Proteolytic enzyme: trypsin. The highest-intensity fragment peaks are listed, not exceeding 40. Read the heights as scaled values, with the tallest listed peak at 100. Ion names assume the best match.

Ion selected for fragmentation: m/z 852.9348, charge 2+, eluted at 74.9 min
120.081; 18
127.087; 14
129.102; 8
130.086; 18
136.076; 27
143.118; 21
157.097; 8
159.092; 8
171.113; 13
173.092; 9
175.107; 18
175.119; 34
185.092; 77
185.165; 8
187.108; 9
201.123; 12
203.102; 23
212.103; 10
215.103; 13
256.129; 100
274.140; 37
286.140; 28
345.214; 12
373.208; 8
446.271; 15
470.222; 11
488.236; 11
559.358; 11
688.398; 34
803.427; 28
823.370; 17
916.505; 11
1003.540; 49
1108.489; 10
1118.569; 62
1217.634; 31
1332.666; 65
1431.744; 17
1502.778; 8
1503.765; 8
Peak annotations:
143.118 → internal AV-CO
171.113 → internal AV
173.092 → internal TA
175.107 → a2
175.119 → y1
185.092 → b2-H2O
187.108 → internal VD-CO
201.123 → internal SL
203.102 → b2
215.103 → internal VD
256.129 → b3-H2O
274.140 → b3
286.140 → internal AVD
345.214 → a4
373.208 → b4
446.271 → y4
470.222 → b5-H2O
488.236 → b5
559.358 → y5
688.398 → y6
803.427 → y7
916.505 → y8
1003.540 → y9
1118.569 → y10
1217.634 → y11
1332.666 → y12
1431.744 → y13
1502.778 → y14
Best candidate: TTAVDVDSLDELSALR - near certain
Backbone bonds with an ion: 12 of 15 | Protein's organism: Salpingoeca rosetta | Measured neutral mass: 1703.855 Da